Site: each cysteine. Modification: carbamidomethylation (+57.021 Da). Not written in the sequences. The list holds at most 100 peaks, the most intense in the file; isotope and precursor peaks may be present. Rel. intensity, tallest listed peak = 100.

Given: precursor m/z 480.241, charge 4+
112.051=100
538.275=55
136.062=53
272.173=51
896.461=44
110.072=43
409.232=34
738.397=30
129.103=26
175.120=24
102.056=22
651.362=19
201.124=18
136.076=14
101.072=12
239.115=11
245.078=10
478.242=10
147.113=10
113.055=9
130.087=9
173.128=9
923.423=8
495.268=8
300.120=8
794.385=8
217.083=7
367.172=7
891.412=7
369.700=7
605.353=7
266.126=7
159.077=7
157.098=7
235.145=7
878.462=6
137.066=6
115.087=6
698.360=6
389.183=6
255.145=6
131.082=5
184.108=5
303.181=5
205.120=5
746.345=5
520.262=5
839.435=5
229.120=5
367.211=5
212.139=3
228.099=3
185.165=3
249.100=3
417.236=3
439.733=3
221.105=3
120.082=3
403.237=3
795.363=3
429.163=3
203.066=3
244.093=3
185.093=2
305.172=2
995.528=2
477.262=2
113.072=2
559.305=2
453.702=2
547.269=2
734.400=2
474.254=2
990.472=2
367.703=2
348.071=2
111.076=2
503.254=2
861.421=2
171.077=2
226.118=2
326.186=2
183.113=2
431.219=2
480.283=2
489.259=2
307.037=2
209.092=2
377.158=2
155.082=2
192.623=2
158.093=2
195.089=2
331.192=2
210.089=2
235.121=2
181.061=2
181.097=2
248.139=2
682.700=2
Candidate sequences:
- KTHQPSDEVGTSIEHPR | near certain
PTMs: none
Elemental formula: C80H128N26O29
Theoretical neutral mass: 1916.9341 Da
Intensity explained: 65%
Bond coverage: 12 of 16
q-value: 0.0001
Protein: Ribonucleases P/MRP protein subunit POP1 (POP1, Q99575)
Species: Homo sapiens
Neutral mass: 1916.935 Da
Residues the ladder does not order: K1-H3, P5-D7
Peak labels:
y1	175.120
y2	272.173
y3	409.232
y3^2+	205.120
y4	538.275
y5	651.362
y5^2+	326.186
y6	738.397
y6^2+	369.700
y7	839.435
y8	896.461
y9	995.528
b3	367.211
b3^2+	184.108
b4	495.268
b4^2+	248.139
b7	794.385
b8	923.423
y1-17	158.093
y2-17	255.145
y4-18	520.262
y8-18	878.462
y8-18^2+	439.733
y9-18^2+	489.259
b2-18	212.139
b4-18	477.262
b4-17	478.242
b7-17^2+	389.183
b8-17^2+	453.702
int(VG-28)	129.103
int(GT-28)	131.082
int(VG)	157.098
int(GT)	159.077
int(SI-28)	173.128
int(SI-18)	183.113
int(PS)	185.093
int(SI)	201.124
int(SD)	203.066
int(DE-28)	217.083
int(TH-18)	221.105
int(QP)	226.118
int(EV)	229.120
int(HP)	235.121
int(TH)	239.115
int(DE)	245.078
int(HQ)	266.126
int(PSD)	300.120
int(THQ)	367.172
int(PSDE)	429.163
imm(Q)	101.072
imm(E)	102.056
imm(H)	110.072
imm(H) iso1	111.076

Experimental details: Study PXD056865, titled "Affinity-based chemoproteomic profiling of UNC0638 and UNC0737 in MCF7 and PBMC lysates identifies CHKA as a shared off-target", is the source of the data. The biological source of the sample is Homo sapiens. Sample details: strain: MCF7; material: whole cell lysate; extract: affinity pull-down on immobilised UNC0965 (biotinylated UNC0638). Cleaved with trypsin. Instrument: Q Exactive. The peak lists were processed by MaxQuant, which moves fragments of known charge to their 1+ m/z.